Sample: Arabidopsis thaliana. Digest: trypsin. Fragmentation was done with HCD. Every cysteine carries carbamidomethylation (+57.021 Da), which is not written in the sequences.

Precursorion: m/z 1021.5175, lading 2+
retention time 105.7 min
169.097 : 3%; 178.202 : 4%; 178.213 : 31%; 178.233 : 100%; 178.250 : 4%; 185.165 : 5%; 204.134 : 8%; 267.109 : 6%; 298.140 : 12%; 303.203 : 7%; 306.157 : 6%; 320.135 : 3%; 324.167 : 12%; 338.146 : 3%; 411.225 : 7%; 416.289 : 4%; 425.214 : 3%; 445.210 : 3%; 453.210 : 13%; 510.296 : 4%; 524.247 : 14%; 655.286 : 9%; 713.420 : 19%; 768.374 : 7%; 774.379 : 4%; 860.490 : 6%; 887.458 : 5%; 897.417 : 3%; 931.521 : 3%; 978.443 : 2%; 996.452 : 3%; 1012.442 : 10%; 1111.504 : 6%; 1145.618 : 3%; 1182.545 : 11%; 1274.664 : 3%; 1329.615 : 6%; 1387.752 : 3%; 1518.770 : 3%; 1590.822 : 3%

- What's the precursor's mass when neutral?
  Neutral mass = 2 × (m/z − 1.00728) = 2041.020 Da.

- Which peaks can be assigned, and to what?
  y2 = 204.134; y3 = 303.203; y4 = 416.289; y7 = 713.420; y8 = 860.490; y9 = 931.521; y11 = 1145.618; y12 = 1274.664; y13 = 1387.752; y14 = 1518.770; b3 = 324.167; b4 = 453.210; b5 = 524.247; b6 = 655.286; b7 = 768.374; b8 = 897.417; b9 = 1012.442; b10 = 1111.504; b11 = 1182.545; b12 = 1329.615; b2-H2O = 169.097; b3-H2O = 306.157; a4 = 425.214; internal HE = 267.109; internal PAE = 298.140; internal HEA-H2O = 320.135; internal HEA = 338.146; internal PAEI = 411.225; internal EAML = 445.210; internal PAEIV = 510.296

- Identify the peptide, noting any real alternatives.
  {"SVHEAMLEDVAFPAEIVGK": "secure"}

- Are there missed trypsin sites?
  None were missed.

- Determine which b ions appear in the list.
  b3, b4, b5, b6, b7, b8, b9, b10, b11 and b12.

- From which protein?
  Small ribosomal subunit protein eS7x (RPS7C, Q8LD03), residues 121 to 139; it is shared, with other genes numbering 1.